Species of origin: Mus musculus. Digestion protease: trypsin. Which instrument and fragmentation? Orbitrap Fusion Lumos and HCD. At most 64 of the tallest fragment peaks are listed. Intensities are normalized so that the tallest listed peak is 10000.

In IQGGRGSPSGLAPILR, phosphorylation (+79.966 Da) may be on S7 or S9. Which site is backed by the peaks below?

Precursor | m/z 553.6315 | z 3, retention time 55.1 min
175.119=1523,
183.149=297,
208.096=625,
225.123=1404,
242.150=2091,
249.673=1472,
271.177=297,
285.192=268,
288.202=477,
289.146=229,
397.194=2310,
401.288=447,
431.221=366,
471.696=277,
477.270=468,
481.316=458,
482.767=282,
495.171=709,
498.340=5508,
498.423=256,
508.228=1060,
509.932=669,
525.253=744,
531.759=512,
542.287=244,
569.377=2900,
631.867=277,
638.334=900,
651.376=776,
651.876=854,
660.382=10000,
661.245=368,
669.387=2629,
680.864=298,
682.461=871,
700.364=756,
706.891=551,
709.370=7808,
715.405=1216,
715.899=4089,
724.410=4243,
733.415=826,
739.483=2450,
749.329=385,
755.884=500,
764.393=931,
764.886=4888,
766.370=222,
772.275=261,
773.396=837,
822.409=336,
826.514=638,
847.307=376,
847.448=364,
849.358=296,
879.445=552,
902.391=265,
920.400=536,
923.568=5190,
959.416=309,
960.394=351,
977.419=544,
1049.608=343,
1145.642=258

The site of modification is S7; the peptide is IQGGRGS[Phospho]PSGLAPILR. Take y8 at 826.514 and y9 at 923.568: this evidence fits S7 and not S9.

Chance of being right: 99%
Assigned peaks:
* 175.12 = y1
* 225.12 = b2-NH3
* 242.15 = b2
* 249.67 = y4++
* 271.18 = a3
* 285.19 = y5++
* 288.20 = y2
* 401.29 = y3
* 481.32 = y4-NH3
* 498.34 = y4
* 569.38 = y5
* 631.87 = y13-H3PO4++
* 638.33 = b7-H3PO4
* 660.38 = y14-H3PO4++
* 680.86 = y13++
* 682.46 = y6
* 700.36 = y14-H2O++
* 709.37 = y14++
* 724.41 = y15-H3PO4++
* 739.48 = y7
* 764.39 = y15-H2O++
* 764.89 = y15-NH3++
* 773.40 = y15++
* 826.51 = y8
* 879.45 = b10-H3PO4
* 902.39 = b9-H2O
* 920.40 = b9
* 923.57 = y9
* 959.42 = b10-H2O
* 960.39 = b10-NH3
* 977.42 = b10
* 1049.61 = y11-H3PO4